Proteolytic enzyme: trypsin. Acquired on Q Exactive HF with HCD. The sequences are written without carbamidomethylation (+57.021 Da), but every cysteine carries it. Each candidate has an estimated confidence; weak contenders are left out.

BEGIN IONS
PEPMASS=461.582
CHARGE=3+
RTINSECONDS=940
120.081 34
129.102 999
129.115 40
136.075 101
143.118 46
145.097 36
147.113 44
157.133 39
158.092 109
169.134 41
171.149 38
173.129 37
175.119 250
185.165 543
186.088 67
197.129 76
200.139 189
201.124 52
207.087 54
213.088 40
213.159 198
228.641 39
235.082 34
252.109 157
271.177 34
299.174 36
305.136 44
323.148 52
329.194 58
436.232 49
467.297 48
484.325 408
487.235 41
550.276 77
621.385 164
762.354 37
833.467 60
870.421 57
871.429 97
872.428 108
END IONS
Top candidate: HNALNPDHPVIR
Confidence: very strong, 99%
Mods: none
Calculated mass: 1381.7215 Da
Matched intensity: 35%
Backbone bonds with an ion: 7 of 11
Order not shown by the fragments: H1-N2, P6-D7, P9-I11
Fragment annotation: 175.119 (y1+), 484.325 (y4+), 621.385 (y5+), 833.467 (y7+), 252.109 (b2+), 323.148 (b3+), 436.232 (b4+), 550.276 (b5+), 762.354 (b7+), 158.092 (y1-NH3+), 271.177 (y2-NH3+), 467.297 (y4-NH3+), 235.082 (b2-NH3+), 305.136 (b3-H2O+), 299.174 (internal-NAL), 129.115 (R immonium)